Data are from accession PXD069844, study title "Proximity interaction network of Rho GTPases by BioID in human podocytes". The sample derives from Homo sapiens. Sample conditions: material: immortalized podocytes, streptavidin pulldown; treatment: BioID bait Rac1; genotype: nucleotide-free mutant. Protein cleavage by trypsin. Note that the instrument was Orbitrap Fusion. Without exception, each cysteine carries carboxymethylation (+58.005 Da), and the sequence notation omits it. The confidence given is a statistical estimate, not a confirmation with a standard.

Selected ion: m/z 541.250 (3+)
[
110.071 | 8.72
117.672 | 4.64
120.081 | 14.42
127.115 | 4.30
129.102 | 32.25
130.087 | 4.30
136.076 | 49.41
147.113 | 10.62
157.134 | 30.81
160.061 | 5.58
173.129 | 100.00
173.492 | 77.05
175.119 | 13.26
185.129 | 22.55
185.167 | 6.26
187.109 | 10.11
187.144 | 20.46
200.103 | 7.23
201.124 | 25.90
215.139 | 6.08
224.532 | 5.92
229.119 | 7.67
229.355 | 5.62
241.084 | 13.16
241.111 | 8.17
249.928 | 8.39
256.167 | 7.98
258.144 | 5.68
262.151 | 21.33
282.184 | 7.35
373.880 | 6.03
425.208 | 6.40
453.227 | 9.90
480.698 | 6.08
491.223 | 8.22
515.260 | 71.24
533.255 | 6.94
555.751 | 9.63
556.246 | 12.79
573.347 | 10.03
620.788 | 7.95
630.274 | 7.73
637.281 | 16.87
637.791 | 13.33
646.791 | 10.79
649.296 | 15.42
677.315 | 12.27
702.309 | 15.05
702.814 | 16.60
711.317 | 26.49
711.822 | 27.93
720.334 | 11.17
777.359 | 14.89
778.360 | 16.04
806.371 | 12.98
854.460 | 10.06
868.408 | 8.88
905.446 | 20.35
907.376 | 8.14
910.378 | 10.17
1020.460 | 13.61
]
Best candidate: SLEEEEKFDPNER (prob. 99%)
Mods: none
Molecular formula: C68H104N18O28
Matched intensity: 39%
Protein: ATP-dependent RNA helicase DHX29 (DHX29, Q7Z478)
Residues the ladder does not order: S1-L2, P10-E12
Fragment annotation:
- y1, 175.12
- y4, 515.26
- y5, 630.27
- y6, 777.36
- y7, 905.45
- y7++, 453.23
- y10++, 646.79
- y11++, 711.32
- b2, 201.12
- y10-H2O++, 637.79
- y11-H2O++, 702.31
- a2, 173.13
- immonium F, 120.08
- y11-H2O++ isotope, 702.81
- y11++ isotope, 711.82